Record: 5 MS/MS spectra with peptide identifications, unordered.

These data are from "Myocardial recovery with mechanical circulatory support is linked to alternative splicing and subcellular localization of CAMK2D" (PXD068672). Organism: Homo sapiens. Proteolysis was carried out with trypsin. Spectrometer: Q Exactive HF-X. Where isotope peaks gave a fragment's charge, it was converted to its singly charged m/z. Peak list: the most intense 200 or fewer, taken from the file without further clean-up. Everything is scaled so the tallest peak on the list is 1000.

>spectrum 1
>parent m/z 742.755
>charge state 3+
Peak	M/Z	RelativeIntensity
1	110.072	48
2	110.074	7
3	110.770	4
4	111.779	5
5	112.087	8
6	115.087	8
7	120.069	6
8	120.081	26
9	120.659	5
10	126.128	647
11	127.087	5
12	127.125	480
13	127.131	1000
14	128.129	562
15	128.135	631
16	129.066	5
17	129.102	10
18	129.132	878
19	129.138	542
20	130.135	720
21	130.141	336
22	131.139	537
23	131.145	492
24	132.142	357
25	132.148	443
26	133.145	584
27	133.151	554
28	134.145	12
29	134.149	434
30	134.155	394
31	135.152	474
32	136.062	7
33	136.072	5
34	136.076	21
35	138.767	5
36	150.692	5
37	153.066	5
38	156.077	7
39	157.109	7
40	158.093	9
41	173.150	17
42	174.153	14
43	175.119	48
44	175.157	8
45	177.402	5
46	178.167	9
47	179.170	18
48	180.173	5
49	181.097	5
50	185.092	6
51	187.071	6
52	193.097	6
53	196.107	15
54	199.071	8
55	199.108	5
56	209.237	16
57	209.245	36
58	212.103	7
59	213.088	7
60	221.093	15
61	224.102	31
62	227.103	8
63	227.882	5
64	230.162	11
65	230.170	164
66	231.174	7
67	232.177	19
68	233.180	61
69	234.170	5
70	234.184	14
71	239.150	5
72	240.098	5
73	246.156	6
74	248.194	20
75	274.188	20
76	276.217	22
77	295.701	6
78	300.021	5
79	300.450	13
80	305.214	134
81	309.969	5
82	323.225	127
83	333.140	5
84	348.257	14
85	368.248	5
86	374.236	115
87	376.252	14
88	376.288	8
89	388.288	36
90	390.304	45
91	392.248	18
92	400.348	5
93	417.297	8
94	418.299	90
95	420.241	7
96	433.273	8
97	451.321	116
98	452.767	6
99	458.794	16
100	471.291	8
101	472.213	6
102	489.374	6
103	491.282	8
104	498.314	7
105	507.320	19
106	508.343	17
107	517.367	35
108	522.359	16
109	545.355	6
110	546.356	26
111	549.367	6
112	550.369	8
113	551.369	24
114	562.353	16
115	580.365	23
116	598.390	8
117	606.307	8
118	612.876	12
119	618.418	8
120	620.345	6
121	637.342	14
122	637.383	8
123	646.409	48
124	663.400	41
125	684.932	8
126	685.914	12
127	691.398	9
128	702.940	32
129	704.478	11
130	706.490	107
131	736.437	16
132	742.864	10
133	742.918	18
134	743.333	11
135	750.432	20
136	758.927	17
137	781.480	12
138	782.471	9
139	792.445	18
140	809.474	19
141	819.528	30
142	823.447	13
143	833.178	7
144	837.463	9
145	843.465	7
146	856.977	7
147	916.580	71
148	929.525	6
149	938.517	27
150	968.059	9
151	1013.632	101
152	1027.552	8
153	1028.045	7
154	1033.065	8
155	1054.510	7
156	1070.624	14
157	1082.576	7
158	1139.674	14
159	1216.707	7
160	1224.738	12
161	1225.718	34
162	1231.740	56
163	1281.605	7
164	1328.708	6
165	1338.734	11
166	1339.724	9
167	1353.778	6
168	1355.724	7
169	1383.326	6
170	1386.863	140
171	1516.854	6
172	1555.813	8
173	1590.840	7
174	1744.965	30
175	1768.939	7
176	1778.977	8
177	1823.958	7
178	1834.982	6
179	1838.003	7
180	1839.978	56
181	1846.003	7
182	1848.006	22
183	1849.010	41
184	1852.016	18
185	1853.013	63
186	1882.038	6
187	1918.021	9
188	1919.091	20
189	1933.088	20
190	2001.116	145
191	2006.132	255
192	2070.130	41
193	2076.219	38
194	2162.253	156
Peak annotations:
mz,ion
451.321,y1 +K(+304.21)
580.365,y2 +E
418.299,b1 +(+304.21)-I
517.367,b2 +V
646.409,b3 +E
809.474,b4 +Y
938.517,b5 +E
685.914,b6++ +K(+304.21)
750.432,b7++ +E
562.353,y2-H2O
663.400,y3-CH4SO
792.445,y4-CH4SO
1224.738,y5-CH4SO
1516.854,y7-CH4SO
1744.965,y9-CH4SO
390.304,a1
489.374,a2
618.418,a3
781.480,a4
136.076,immonium Y
305.214,whole tag
126.128,reporter ion
127.125,reporter ion
127.131,reporter ion
128.129,reporter ion
128.135,reporter ion
129.132,reporter ion
129.138,reporter ion
130.135,reporter ion
130.141,reporter ion
131.139,reporter ion
131.145,reporter ion
132.142,reporter ion
132.148,reporter ion
133.145,reporter ion
133.151,reporter ion
134.145,reporter ion
134.149,reporter ion
134.155,reporter ion
135.152,reporter ion
Peptide call: (+304.21)-IVEYEK(+304.21)EM(+15.99)EK(+304.21)
Probability: 0.90

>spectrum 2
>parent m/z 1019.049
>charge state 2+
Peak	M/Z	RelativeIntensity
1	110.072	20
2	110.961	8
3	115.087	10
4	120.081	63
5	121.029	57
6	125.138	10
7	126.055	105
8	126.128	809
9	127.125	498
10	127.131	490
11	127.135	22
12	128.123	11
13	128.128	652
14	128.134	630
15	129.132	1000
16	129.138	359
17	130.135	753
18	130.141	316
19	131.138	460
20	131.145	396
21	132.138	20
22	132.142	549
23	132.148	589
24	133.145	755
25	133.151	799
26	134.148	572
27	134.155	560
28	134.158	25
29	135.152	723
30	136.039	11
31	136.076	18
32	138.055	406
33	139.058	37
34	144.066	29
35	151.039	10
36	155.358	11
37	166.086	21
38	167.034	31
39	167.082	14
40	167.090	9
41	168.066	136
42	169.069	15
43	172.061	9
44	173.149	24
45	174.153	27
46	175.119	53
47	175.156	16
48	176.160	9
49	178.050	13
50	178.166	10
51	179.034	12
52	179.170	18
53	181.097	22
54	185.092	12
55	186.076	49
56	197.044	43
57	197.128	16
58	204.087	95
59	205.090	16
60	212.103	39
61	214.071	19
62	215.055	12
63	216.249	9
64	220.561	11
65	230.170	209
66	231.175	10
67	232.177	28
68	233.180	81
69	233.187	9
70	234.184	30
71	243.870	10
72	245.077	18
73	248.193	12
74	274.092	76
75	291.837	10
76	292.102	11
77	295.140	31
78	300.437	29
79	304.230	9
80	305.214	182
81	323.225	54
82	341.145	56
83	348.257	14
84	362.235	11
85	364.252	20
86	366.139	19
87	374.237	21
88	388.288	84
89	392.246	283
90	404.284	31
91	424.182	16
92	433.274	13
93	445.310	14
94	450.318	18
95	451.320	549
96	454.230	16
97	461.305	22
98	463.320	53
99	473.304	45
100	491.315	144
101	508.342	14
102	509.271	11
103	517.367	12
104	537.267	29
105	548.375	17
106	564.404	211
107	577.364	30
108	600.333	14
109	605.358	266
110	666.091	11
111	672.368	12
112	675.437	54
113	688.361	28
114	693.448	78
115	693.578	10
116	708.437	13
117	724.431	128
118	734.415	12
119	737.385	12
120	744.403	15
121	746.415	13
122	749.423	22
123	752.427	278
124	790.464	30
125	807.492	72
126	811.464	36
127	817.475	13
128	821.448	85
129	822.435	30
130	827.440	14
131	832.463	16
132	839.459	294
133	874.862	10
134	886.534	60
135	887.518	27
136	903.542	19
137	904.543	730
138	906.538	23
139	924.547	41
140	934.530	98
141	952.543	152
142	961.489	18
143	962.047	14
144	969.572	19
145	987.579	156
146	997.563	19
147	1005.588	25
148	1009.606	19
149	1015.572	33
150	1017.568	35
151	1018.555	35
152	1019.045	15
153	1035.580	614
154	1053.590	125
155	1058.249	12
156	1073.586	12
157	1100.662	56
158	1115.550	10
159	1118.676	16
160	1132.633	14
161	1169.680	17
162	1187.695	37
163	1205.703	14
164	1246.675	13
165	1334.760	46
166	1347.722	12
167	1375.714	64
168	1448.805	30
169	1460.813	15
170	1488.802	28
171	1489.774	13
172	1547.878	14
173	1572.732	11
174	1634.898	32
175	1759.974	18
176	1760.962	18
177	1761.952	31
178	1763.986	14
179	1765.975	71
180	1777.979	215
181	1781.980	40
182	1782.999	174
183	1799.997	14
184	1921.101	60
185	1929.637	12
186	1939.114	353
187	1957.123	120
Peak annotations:
mz,ion
451.320,y1 +K(+304.21)
564.404,y2 +I
693.448,y3 +E
807.492,y4 +N
904.543,y5 +P
392.246,b1 +(+304.21)-S
491.315,b2 +V
605.358,b3 +N
752.427,b4 +F
839.459,b5 +S
952.543,b6 +L
675.437,y3-H2O
790.464,y4-NH3
886.534,y5-H2O
887.518,y5-NH3
987.579,y6-H3PO4
1100.662,y7-H3PO4
1187.695,y8-H3PO4
1334.760,y9-H3PO4
1448.805,y10-H3PO4
1547.878,y11-H3PO4
473.304,b2-H2O
734.415,b4-H2O
821.448,b5-H2O
822.435,b5-NH3
934.530,b6-H2O
1035.580,b7-H3PO4
1115.550,b7-H2O
1132.633,b8-H3PO4
1246.675,b9-H3PO4
1375.714,b10-H3PO4
1488.802,b11-H3PO4
364.252,a1
463.320,a2
577.364,a3
724.431,a4
811.464,a5
924.547,a6
1019.045,precursor++
212.103,int PN
341.145,int PNE
454.230,int PNEI
120.081,immonium F
305.214,whole tag
126.128,reporter ion
127.125,reporter ion
127.131,reporter ion
127.135,reporter ion
128.123,reporter ion
128.128,reporter ion
128.134,reporter ion
129.132,reporter ion
129.138,reporter ion
130.135,reporter ion
130.141,reporter ion
131.138,reporter ion
131.145,reporter ion
132.138,reporter ion
132.142,reporter ion
132.148,reporter ion
133.145,reporter ion
133.151,reporter ion
134.148,reporter ion
134.155,reporter ion
134.158,reporter ion
135.152,reporter ion
Peptide call: (+304.21)-SVNFSLT(+79.97)PNEIK(+304.21)
Probability: 0.99

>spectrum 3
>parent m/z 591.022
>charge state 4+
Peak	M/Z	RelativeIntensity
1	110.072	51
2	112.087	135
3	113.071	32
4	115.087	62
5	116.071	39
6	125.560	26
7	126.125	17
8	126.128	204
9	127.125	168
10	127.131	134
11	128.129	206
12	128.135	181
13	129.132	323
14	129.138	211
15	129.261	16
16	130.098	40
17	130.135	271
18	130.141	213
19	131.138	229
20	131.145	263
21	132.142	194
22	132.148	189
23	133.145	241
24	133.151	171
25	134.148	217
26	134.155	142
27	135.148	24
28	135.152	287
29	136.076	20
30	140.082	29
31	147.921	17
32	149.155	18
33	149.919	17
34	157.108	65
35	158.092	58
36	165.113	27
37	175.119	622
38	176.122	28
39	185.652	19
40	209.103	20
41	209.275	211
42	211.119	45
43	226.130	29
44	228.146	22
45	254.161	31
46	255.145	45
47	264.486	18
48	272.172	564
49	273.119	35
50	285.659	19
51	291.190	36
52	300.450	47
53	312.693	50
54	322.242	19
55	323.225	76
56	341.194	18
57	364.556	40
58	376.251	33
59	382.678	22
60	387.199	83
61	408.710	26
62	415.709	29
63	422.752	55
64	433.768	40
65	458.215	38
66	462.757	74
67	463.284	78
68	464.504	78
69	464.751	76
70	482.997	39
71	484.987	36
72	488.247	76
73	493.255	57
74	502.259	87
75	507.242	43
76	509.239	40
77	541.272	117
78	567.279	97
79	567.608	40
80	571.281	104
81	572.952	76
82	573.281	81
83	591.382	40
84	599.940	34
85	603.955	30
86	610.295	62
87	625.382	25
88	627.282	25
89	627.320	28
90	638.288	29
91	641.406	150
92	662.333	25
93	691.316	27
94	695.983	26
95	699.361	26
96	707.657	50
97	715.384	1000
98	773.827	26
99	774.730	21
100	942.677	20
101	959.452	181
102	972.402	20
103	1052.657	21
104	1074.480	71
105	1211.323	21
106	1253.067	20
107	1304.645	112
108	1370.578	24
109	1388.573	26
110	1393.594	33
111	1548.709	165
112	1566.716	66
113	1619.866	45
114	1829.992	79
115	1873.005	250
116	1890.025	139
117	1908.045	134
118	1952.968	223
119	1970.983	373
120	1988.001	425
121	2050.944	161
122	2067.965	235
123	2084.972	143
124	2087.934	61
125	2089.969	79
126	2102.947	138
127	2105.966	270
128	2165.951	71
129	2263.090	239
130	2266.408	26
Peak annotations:
mz,ion
175.119,y1 +R
387.199,y3 +PD
488.247,y4 +T
715.384,y6 +AR
415.709,y7++ +D
959.452,y8 +E
1074.480,y9 +D
376.251,b1 +(+304.21)-A
463.284,b2 +S
691.316,b16+++
157.108,y1-H2O
158.092,y1-NH3
273.119,y2-NH3
627.320,y5-NH3
422.752,b6-H3PO4++
1304.645,b10-H3PO4
1548.709,b12-H3PO4
112.087,immonium R-NH3
126.125,reporter ion
126.128,reporter ion
127.125,reporter ion
127.131,reporter ion
128.129,reporter ion
128.135,reporter ion
129.132,reporter ion
129.138,reporter ion
130.135,reporter ion
130.141,reporter ion
131.138,reporter ion
131.145,reporter ion
132.142,reporter ion
132.148,reporter ion
133.145,reporter ion
133.151,reporter ion
134.148,reporter ion
134.155,reporter ion
135.148,reporter ion
135.152,reporter ion
176.122,y1 isotope
Peptide call: (+304.21)-ASVRGS(+79.97)SEEDEDARTPDR
Probability: 0.85
Next best: (+304.21)-ASVRGSS(+79.97)EEDEDARTPDR, probability 0.10

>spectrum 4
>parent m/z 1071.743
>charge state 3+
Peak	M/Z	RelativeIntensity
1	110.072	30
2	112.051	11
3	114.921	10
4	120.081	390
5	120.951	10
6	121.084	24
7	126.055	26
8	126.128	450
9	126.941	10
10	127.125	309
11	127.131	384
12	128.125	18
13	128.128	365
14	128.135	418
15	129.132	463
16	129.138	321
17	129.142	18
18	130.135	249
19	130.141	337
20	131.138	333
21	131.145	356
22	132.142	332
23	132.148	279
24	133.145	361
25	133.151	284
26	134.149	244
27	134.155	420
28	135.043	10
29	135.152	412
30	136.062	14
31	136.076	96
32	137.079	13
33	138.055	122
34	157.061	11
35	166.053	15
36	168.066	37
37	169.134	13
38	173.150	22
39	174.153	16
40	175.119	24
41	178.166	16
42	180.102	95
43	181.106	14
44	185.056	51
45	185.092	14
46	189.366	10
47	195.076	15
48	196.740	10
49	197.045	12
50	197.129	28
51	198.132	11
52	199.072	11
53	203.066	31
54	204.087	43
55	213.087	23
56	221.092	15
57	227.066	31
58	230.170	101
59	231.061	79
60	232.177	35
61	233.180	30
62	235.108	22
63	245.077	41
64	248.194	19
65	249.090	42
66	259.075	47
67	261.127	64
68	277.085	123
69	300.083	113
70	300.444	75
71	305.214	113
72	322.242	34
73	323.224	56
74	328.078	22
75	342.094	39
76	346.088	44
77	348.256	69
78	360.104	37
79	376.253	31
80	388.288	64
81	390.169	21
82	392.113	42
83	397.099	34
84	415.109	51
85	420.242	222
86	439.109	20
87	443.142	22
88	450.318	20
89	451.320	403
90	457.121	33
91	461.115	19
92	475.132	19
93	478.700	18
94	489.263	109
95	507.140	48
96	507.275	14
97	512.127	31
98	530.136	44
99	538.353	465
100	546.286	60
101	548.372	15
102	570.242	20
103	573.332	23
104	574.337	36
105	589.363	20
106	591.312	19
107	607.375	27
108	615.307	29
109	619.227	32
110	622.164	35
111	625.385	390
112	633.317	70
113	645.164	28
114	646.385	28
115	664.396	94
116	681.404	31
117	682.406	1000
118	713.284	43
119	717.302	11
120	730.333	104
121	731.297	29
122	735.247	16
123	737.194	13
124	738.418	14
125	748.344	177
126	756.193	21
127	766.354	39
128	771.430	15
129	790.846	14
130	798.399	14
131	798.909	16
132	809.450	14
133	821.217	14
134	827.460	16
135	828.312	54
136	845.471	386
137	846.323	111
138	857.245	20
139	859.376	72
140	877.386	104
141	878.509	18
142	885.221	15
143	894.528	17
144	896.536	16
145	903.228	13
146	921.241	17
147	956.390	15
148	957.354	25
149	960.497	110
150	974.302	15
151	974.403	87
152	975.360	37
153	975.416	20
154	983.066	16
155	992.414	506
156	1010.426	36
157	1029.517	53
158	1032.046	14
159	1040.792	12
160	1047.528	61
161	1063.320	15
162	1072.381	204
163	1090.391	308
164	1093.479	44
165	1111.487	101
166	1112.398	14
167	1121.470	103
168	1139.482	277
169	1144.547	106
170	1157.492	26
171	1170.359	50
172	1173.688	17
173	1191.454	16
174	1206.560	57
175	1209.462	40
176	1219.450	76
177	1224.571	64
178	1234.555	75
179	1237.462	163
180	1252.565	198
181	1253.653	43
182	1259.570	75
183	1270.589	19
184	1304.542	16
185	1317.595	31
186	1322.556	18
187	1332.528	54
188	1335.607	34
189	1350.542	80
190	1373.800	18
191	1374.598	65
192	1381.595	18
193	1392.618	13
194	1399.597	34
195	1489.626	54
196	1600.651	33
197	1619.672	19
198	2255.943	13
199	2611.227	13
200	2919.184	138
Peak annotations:
mz,ion
451.320,y1 +K(+304.21)
538.353,y2 +S
625.385,y3 +S
682.406,y4 +G
845.471,y5 +Y
960.497,y6 +D
420.242,b1 +(+304.21)-D
731.297,b4 +S(+79.97)GS
846.323,b5 +D
975.360,b6 +E
1090.391,b7 +D
1237.462,b8 +F
1350.542,b9 +L
607.375,y3-H2O
664.396,y4-H2O
827.460,y5-H2O
1029.517,y7-H3PO4
1144.547,y8-H3PO4
1259.570,y9-H3PO4
1374.598,y10-H3PO4
1489.626,y11-H3PO4
489.263,b2-H3PO4
546.286,b3-H3PO4
633.317,b4-H3PO4
713.284,b4-H2O
748.344,b5-H3PO4
828.312,b5-H2O
877.386,b6-H3PO4
957.354,b6-H2O
992.414,b7-H3PO4
1139.482,b8-H3PO4
1219.450,b8-H2O
1252.565,b9-H3PO4
1332.528,b9-H2O
1399.597,b10-H3PO4
1209.462,a8
1322.556,a9
185.056,int SD-H2O
203.066,int SD
221.092,int YG
227.066,int DE-H2O
231.061,int DD
245.077,int DE
249.090,int M(+15.99)E-CO
259.075,int M(+15.99)E-H2O
261.127,int LM(+15.99)
277.085,int M(+15.99)E
342.094,int DED-H2O
346.088,int DDD
360.104,int DED
390.169,int LM(+15.99)E
392.113,int M(+15.99)ED
461.115,int DDDD
475.132,int EDDD
507.140,int M(+15.99)EDD
120.081,immonium F
136.076,immonium Y
305.214,whole tag
126.128,reporter ion
127.125,reporter ion
127.131,reporter ion
128.125,reporter ion
128.128,reporter ion
128.135,reporter ion
129.132,reporter ion
129.138,reporter ion
129.142,reporter ion
130.135,reporter ion
130.141,reporter ion
131.138,reporter ion
131.145,reporter ion
132.142,reporter ion
132.148,reporter ion
133.145,reporter ion
133.151,reporter ion
134.149,reporter ion
134.155,reporter ion
135.152,reporter ion
121.084,immonium F isotope
137.079,immonium Y isotope
Peptide call: (+304.21)-DS(+79.97)GSDEDFLM(+15.99)EDDDDS(+79.97)DYGSSK(+304.21)
Probability: 0.98

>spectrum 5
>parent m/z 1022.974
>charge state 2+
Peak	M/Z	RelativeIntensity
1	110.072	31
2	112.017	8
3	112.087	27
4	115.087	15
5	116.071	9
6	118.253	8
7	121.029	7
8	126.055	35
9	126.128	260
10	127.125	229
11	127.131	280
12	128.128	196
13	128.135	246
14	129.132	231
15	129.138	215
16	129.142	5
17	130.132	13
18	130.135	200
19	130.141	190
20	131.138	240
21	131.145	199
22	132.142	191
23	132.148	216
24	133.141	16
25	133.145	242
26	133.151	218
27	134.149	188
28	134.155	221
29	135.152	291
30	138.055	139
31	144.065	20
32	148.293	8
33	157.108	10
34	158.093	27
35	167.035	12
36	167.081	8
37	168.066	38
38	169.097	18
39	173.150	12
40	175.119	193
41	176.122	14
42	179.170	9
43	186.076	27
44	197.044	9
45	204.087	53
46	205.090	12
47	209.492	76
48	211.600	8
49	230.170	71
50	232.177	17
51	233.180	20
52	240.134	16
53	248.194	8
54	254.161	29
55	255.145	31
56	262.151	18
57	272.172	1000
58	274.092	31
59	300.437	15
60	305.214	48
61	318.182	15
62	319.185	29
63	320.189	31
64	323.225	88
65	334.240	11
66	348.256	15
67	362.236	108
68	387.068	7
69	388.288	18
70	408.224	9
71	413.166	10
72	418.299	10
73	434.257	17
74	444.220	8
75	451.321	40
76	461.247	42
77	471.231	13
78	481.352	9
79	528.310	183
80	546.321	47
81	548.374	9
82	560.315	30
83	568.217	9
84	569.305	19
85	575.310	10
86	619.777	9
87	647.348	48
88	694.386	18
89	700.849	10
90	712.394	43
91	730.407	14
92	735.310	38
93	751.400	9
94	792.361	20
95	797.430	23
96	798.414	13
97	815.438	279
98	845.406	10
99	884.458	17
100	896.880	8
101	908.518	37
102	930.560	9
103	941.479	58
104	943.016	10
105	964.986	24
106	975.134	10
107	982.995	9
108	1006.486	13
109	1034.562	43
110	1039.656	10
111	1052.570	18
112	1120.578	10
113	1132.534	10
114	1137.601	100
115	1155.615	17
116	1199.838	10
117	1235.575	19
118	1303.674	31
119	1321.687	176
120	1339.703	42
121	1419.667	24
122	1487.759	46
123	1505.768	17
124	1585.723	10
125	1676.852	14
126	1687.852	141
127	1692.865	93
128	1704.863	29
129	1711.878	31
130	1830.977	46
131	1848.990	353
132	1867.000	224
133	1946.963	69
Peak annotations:
mz,ion
175.119,y1 +R
262.151,y2 +S
461.247,y4 +AQ
560.315,y5 +V
647.348,y6 +S
815.438,y8 +PA
408.224,y8++
1235.575,y12
1419.667,y14 +PS
362.236,b1 +(+304.21)-G
1006.486,b7
157.108,y1-H2O
158.093,y1-NH3
444.220,y4-NH3
797.430,y8-H2O
798.414,y8-NH3
884.458,y9-H3PO4
941.479,y10-H3PO4
1137.601,y12-H3PO4
569.305,y12-H3PO4++
1321.687,y14-H3PO4
1585.723,y16-H3PO4
528.310,b3-H3PO4
712.394,b5-H3PO4
792.361,b5-H2O
908.518,b7-H3PO4
1132.534,b9-H3PO4
334.240,a1
112.087,immonium R-NH3
305.214,whole tag
126.128,reporter ion
127.125,reporter ion
127.131,reporter ion
128.128,reporter ion
128.135,reporter ion
129.132,reporter ion
129.138,reporter ion
129.142,reporter ion
130.132,reporter ion
130.135,reporter ion
130.141,reporter ion
131.138,reporter ion
131.145,reporter ion
132.142,reporter ion
132.148,reporter ion
133.141,reporter ion
133.145,reporter ion
133.151,reporter ion
134.149,reporter ion
134.155,reporter ion
135.152,reporter ion
176.122,y1 isotope
Peptide call: (+304.21)-GPS(+79.97)PSPVGS(+79.97)PASVAQSR
Probability: 0.95